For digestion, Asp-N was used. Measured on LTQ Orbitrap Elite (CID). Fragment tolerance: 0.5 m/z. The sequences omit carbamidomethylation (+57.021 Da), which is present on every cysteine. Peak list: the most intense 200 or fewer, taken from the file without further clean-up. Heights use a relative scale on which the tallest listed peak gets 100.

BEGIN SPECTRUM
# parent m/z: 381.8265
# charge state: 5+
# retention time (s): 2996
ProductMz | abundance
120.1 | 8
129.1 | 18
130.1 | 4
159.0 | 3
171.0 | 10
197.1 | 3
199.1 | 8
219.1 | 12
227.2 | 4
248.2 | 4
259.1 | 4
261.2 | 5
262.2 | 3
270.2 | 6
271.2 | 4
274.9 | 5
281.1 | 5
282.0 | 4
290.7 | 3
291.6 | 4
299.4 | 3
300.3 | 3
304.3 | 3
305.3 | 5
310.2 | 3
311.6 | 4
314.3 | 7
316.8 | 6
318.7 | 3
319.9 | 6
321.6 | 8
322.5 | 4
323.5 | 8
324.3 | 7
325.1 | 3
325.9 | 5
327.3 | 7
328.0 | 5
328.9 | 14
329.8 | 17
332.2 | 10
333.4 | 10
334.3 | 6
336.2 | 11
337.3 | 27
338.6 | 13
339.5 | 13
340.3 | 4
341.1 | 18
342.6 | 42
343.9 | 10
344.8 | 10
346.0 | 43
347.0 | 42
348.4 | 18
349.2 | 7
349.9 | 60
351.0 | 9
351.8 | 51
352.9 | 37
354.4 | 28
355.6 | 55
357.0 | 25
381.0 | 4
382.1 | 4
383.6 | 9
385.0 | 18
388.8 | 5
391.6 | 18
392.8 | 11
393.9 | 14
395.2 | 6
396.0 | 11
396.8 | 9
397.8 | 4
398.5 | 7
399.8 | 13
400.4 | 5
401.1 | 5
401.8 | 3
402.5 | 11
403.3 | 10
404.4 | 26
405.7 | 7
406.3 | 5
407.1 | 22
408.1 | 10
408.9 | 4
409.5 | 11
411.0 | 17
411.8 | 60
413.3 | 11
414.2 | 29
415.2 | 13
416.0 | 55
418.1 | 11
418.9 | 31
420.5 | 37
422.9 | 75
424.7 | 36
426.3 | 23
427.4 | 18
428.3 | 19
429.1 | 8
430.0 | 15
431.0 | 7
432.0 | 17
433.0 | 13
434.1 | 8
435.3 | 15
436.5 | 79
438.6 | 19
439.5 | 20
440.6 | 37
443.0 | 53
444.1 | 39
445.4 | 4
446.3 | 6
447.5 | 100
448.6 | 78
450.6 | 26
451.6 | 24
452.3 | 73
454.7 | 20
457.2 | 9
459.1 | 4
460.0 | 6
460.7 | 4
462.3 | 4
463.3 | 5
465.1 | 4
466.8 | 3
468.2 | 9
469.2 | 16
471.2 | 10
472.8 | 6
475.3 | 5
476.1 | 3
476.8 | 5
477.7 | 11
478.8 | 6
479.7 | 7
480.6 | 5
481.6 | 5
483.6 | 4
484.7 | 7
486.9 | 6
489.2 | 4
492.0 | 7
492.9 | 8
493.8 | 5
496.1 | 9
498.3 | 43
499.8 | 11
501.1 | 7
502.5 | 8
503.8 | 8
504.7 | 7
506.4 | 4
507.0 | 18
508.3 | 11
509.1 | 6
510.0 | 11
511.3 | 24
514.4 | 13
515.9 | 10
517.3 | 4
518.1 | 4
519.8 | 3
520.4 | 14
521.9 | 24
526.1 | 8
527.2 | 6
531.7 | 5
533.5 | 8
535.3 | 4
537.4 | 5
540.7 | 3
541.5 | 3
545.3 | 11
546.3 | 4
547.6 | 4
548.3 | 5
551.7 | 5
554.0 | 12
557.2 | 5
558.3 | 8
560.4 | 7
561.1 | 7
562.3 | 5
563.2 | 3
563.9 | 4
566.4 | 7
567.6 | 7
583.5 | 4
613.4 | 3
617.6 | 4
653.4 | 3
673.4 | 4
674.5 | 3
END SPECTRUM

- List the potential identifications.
  DMKGLKILIKAKGKCTT
Reliability: 0.95
Not ruled out: none

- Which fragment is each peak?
  120.1 (y1) | 503.8 (y9++) | 411.8 (y11+++) | 545.3 (b5) | 507.0 (b9++) | 447.5 (y8++ or b12+++) | 546.3 (b5 iso1)

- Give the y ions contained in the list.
  y1, y9 and y11.

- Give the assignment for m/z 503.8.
  What appears at m/z 503.8 is y9++, namely the last 9 residues (IKAKGKCTT), charge 2+.

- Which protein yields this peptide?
  Aconitate hydratase, mitochondrial (SPAC24C9.06c, O13966), residues 584 to 600.

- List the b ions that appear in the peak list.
  b5 and b9.